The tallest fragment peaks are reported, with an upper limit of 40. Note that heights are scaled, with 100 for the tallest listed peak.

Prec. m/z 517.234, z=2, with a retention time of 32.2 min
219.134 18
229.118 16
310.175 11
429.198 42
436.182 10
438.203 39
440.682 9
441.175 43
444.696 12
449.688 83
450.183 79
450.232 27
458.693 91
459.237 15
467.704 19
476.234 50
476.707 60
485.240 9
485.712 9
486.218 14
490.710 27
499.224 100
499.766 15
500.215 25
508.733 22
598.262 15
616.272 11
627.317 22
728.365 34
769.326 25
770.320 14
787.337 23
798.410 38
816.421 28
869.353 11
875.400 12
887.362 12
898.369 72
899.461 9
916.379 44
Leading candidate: ETHFTGNEV, 90%
PTMs: none
Share of listed intensity explained: 39%
Backbone bonds with an ion: 3 of 8
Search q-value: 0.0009
From protein: TM2 domain-containing protein 1 (TM2D1, Q9BX74)
Taxon: Homo sapiens
Neutral mass: 1032.453 Da
Residues the ladder does not order: E1-T5, G6-N7
Peak identities:
219.134 18 ?
229.118 16 y2-H2O
310.175 11 ?
429.198 42 ?
436.182 10 ?
438.203 39 ?
440.682 9 ?
441.175 43 ?
444.696 12 ?
449.688 83 b8-H2O^2
450.183 79 b8-NH3^2
450.232 27 ?
458.693 91 b8^2
459.237 15 ?
467.704 19 ?
476.234 50 ?
476.707 60 ?
485.240 9 ?
485.712 9 ?
486.218 14 ?
490.710 27 ?
499.224 100 ?
499.766 15 ?
500.215 25 ?
508.733 22 ?
598.262 15 b5-H2O
616.272 11 b5
627.317 22 ?
728.365 34 ?
769.326 25 b7-H2O
770.320 14 b7-NH3
787.337 23 b7
798.410 38 ?
816.421 28 ?
869.353 11 ?
875.400 12 ?
887.362 12 ?
898.369 72 b8-H2O
899.461 9 ?
916.379 44 b8

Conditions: Sample species: Homo sapiens. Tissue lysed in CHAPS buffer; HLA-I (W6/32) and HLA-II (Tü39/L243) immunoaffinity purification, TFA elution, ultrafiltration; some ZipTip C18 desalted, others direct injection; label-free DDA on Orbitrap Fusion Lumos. The sample: material: brain tumor tissue; clinical group: medulloblastoma; extract: HLA class I immunoprecipitation (W6/32). The analysis was done without digesting the sample with a protease. Peptides were fragmented with CID and the spectra were recorded on Orbitrap Fusion Lumos.